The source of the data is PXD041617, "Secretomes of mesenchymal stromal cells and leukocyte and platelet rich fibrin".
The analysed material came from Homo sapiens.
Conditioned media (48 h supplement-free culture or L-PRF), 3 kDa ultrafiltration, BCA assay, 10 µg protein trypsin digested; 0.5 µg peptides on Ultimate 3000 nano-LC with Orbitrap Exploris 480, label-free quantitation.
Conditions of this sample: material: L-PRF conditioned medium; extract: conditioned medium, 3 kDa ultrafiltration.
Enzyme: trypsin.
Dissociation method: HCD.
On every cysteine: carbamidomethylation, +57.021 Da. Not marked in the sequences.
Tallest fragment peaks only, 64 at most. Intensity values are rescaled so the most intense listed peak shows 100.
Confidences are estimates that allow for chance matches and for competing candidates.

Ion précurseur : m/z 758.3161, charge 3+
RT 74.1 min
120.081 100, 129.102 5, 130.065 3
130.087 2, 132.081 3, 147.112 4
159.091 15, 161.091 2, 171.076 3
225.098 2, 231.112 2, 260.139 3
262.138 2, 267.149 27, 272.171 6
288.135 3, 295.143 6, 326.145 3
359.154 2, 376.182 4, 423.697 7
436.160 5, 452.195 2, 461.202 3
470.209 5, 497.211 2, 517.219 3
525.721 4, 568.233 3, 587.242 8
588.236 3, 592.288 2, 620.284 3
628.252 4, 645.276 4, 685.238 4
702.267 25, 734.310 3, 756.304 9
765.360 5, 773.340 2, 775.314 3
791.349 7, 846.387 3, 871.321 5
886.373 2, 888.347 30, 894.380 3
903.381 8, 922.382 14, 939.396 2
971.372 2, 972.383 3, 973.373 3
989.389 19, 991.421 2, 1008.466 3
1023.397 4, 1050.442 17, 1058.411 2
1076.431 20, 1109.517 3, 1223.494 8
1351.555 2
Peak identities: 147.11 = y1; 262.14 = y2; 376.18 = y3; 587.24 = y5; 702.27 = y6; 888.35 = y7; 989.39 = y8; 1076.43 = y9; 1223.49 = y10; 1351.56 = y11; 939.40 = y16²⁺; 295.14 = b2; 620.28 = b5; 791.35 = b7; 922.38 = b8; 1050.44 = b9; 525.72 = b9²⁺; 129.10 = y1-H2O; 130.09 = y1-NH3; 359.15 = y3-NH3; 685.24 = y6-NH3; 871.32 = y7-NH3; 436.16 = y7-NH3²⁺; 971.37 = y8-H2O; 972.38 = y8-NH3; 1058.41 = y9-H2O; 773.34 = b7-H2O; 517.22 = b9-NH3²⁺; 267.15 = a2; 592.29 = a5; 225.10 = SH internal; 260.14 = TW-CO internal; 288.14 = TW internal; 326.15 = TSH internal; 120.08 = imm F; 159.09 = imm W
Sequence: FFTSHNGMQFSTWDND[Dehydrated]NDK - 80% or FFTSHNGMQFSTWD[Dehydrated]NDNDK - 5%
From protein: Fibrinogen gamma chain (FGG, P02679)
Location: 329-347
Taxon: Homo sapiens